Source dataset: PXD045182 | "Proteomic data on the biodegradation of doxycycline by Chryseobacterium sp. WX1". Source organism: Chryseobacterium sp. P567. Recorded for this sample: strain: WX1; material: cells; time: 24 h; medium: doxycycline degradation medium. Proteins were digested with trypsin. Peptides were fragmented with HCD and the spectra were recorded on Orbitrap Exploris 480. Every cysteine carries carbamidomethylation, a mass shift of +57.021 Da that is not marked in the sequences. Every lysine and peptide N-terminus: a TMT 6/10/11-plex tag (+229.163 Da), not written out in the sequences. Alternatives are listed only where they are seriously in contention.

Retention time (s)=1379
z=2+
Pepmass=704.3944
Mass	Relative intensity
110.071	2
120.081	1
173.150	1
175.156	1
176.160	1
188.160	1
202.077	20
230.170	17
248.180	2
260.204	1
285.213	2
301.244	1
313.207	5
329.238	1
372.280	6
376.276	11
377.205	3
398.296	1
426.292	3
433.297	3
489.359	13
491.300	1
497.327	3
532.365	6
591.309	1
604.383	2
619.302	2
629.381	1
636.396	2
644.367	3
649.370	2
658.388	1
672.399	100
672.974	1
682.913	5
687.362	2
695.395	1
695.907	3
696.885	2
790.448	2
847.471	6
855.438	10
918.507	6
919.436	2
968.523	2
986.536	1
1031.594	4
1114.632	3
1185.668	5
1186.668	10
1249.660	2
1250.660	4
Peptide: M(+15.99)IAGGEDIK (high, 90%)
Calculated monoisotopic mass: 1406.7845 Da
Bond coverage: 7 of 8
Measured neutral mass: 1406.774 Da
Residues whose order the peaks leave open: G5-E6
Peak labels:
230.170  cleaved tag
376.276  y1
377.205  b1
426.292  b2-CH4SO
489.359  y2
497.327  b3-CH4SO
604.383  y3
672.399  prec-CH4SO++
695.395  prec-H2O++
790.448  y5
847.471  y6
855.438  b7-CH4SO
918.507  y7
919.436  b7
968.523  b8-CH4SO
1031.594  y8